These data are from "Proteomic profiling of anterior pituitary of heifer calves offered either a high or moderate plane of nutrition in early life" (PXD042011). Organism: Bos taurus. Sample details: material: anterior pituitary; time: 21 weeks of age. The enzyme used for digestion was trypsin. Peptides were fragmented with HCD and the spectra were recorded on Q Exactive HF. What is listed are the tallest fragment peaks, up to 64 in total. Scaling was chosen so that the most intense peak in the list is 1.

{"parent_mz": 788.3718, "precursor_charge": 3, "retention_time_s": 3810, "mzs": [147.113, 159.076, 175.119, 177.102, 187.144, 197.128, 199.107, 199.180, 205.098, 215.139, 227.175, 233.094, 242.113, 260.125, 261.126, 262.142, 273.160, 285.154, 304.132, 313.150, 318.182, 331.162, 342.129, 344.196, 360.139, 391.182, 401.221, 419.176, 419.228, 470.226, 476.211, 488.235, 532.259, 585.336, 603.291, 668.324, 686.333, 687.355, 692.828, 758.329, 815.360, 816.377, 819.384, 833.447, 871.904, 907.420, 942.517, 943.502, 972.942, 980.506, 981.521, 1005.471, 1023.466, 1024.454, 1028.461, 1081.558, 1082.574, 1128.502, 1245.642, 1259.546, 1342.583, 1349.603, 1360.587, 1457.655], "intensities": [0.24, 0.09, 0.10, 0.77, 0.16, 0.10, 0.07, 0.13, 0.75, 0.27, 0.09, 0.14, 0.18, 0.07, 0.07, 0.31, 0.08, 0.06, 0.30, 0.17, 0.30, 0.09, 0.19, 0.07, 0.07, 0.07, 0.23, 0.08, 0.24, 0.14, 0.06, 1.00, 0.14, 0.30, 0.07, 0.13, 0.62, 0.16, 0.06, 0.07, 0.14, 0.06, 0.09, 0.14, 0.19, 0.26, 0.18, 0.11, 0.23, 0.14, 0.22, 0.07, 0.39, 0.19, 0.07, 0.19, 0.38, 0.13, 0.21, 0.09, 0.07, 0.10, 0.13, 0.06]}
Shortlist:
#1 GFITMALNSC(cam)H(cam)TSSLPTPEDK | medium
Observed mass: 2362.094 Da
Identified fragments: y1 (147.11), a2 (177.10), int(IT-CO) (187.14), int(IT-H2O) (197.13), int(PT) (199.11), b2 (205.10), int(IT) (215.14), int(TM) (233.09), y2 (262.14), int(TMA) (304.13), b3 (318.18), int(PED) (342.13), y3 (391.18), b4-H2O (401.22), b4 (419.23), y4-H2O (470.23), y4 (488.24), b5-H2O (532.26), b6-H2O (603.29), y6-H2O (668.32), y6 (686.33), y14^2 (815.36), y15^2 (871.90), y16^2 (907.42), y17^2 (972.94), y18^2 (1023.47)